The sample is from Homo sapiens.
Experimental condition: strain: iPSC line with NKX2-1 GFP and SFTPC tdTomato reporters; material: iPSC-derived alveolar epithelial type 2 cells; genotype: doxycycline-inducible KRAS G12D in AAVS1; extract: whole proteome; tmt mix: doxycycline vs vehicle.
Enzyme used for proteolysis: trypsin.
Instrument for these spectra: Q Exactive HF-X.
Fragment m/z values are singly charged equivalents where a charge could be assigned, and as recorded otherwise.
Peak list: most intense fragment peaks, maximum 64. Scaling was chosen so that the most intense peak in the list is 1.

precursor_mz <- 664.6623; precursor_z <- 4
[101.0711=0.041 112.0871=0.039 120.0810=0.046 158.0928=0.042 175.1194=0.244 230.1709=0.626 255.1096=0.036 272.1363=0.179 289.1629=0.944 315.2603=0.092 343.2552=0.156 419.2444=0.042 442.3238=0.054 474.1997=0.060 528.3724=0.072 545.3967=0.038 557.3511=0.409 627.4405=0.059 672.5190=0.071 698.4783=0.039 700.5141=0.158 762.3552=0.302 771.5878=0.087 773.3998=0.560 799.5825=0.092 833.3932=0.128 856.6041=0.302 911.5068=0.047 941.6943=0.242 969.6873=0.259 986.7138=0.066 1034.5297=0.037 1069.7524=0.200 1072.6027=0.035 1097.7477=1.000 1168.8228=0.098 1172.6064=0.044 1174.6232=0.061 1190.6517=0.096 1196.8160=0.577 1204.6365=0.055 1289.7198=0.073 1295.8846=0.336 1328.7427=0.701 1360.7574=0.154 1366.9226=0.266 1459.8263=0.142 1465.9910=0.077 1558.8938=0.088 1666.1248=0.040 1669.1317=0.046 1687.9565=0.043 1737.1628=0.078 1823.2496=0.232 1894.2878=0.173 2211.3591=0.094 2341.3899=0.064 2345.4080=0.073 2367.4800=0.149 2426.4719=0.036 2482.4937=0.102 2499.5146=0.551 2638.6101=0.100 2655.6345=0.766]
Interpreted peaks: 175.1194 [y1 +R]; 289.1629 [y2 +N]; 762.3552 [y7]; 833.3932 [y8 +A]; 1190.6517 [y9 +K[TMT6plex]]; 1289.7198 [y10 +V]; 1360.7574 [y11 +A]; 1459.8263 [y12 +V]; 1558.8938 [y13 +V]; 343.2552 [b1 +[TMT6plex]-L]; 700.5141 [b2 +K[TMT6plex]]; 799.5825 [b3 +V]; 856.6041 [b4 +G]; 969.6873 [b5 +L]; 1097.7477 [b6 +Q]; 1196.8160 [b7 +V]; 1295.8846 [b8 +V]; 1366.9226 [b9 +A]; 1465.9910 [b10 +V]; 1823.2496 [b11 +K[TMT6plex]]; 1894.2878 [b12 +A]; 2367.4800 [b17]; 158.0928 [y1-NH3]; 272.1363 [y2-NH3]; 315.2603 [a1]; 672.5190 [a2]; 771.5878 [a3]; 941.6943 [a5]; 1069.7524 [a6]; 1168.8228 [a7]; 2655.6345 [parent]; 474.1997 [internal-PGFGD]; 528.3724 [internal-AVK[TMT6plex]]; 627.4405 [internal-K[TMT6plex]VGL]; 101.0711 [immonium Q]; 112.0871 [immonium R-NH3]; 120.0810 [immonium F]; 230.1709 [whole tag]
Best candidate: [TMT6plex]-LK[TMT6plex]VGLQVVAVK[TMT6plex]APGFGDNR (almost certain, 99%)
Modifications: a TMT 6/10/11-plex tag on the N-terminus, a TMT 6/10/11-plex tag on K2 and a TMT 6/10/11-plex tag on K11 | Precursor mass error: -0.1 ppm | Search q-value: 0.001